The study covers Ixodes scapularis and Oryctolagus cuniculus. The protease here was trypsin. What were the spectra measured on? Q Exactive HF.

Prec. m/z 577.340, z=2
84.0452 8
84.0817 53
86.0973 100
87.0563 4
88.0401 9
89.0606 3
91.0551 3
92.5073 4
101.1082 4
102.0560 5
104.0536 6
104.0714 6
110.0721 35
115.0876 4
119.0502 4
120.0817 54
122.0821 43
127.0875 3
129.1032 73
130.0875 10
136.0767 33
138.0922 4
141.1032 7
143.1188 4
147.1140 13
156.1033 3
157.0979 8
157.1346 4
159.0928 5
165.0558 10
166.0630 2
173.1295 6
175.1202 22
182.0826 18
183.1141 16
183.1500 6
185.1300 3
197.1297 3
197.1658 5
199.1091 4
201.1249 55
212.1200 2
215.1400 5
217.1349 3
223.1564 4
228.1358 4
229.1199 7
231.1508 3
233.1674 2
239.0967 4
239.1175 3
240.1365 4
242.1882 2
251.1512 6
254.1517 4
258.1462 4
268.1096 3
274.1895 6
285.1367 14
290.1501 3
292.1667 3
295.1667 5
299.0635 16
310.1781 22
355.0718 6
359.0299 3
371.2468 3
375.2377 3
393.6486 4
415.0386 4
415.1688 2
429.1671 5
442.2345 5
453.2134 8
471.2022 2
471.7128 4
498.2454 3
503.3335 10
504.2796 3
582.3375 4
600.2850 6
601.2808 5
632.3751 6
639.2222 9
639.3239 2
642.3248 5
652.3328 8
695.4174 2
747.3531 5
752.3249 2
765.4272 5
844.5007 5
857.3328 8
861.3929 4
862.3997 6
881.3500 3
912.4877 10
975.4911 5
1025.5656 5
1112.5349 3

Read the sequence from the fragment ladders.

The uncharged mass of the precursor at m/z 577.340 (2+) is 1152.665 Da.

y ladder (C-terminus first), start = water + proton (19.018):
y1 147.1140: +128.0962 = K
y2 310.1781: +163.0641 = Y
y(n) 652.3328: +342.1547 = a gap, not read here
y(n) 765.4272: +113.0944 = L/I
y(n) 912.4877: +147.0605 = F
y(n) 1025.5656: +113.0779 = L/I
Last y -> MH+ (whole peptide): 128.11 = K

Take a proton (1.007) as the start and read the b series from the N-terminus:
b2 242.1882: +241.1809 = a gap that fits K + L/I (order open)
b(n) 844.5007: +602.3125 = a gap, not read here
Subtract the last b ion from the whole peptide (MH+, less water): 291.16 = a gap that fits K + Y (order open)

Together the steps give KLFL(342.1547 Da)YK, with each open stretch written as its mass. L is written for L/I.

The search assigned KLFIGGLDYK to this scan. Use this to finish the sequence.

342.1547: GGLD, 342.154 by calculation
The whole peptide comes to 1152.654 Da, against 1152.665 measured.

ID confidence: near certain
Fragment ions:
- immonium K-NH3, 84.08
- immonium L/I, 86.10
- immonium D, 88.04
- a1+, 101.11
- immonium F, 120.08
- y1-H2O+, 129.10
- y1-NH3+, 130.09
- immonium Y, 136.08
- y1+, 147.11
- IGG internal, 228.14
- b2+, 242.19
- y2-H2O+, 292.17
- y2+, 310.18
- b3-H2O+, 371.25
- b9++, 504.28
- y6+, 652.33
- y7+, 765.43
- b8+, 844.50
- y8+, 912.49
- y9+, 1025.57